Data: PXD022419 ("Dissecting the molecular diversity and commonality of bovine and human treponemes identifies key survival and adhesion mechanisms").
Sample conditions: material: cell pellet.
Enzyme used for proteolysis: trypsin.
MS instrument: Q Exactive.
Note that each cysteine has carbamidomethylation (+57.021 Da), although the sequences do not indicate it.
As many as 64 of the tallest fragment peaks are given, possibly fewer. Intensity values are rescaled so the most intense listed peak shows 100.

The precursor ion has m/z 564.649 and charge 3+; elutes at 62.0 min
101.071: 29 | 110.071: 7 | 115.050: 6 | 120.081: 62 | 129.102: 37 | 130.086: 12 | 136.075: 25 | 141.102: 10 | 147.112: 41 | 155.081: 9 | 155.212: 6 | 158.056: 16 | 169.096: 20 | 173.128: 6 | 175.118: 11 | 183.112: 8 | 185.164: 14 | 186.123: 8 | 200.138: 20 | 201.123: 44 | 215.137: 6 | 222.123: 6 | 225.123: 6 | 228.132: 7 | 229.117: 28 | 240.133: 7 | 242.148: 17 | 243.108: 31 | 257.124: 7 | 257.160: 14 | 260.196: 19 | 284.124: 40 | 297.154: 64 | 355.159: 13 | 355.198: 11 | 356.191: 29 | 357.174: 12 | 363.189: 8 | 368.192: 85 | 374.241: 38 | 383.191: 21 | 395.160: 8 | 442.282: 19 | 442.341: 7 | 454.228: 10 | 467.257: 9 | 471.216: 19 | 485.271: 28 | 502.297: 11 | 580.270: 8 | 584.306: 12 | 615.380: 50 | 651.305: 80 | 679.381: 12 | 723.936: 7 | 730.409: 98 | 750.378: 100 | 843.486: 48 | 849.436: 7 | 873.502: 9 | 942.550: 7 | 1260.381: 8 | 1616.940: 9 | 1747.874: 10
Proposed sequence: APAQPGEVVLDIQNLK
Posterior probability: 0.99
Modified residues: none
Monoisotopic mass: 1690.9254 Da
Backbone bonds with an ion: 12 of 15
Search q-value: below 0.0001
From protein: ABC transporter domain-containing protein (HMPREF9195_00119, A0AA87NUA9)
Measured neutral mass: 1690.925 Da
Order not shown by the fragments: A1-P2, P5-E7
Matched peaks: 750.38 = b8; 730.41 = y6; 368.19 = b4; 651.31 = b7; 297.15 = int(PAQ); 615.38 = y5; 843.49 = y7; 201.12 = int(EV-CO); 147.11 = y1; 284.12 = int(PGE); 374.24 = y3; 129.10 = y1-H2O; 243.11 = int(QN); 356.19 = int(IQN); 101.07 = Q immonium; 485.27 = y4-NH3; 229.12 = int(EV); 383.19 = int(PGEV); 169.10 = b2; 200.14 = int(NL-CO); 471.22 = int(DIQN); 260.20 = y2; 242.15 = int(IQ); 357.17 = int(DIQ); 130.09 = y1-NH3; 502.30 = y4; 141.10 = a2; 155.08 = int(PG); 580.27 = int(PAQPGE); 228.13 = int(NL); 849.44 = b9; 942.55 = y8; 240.13 = b3; 222.12 = b3-H2O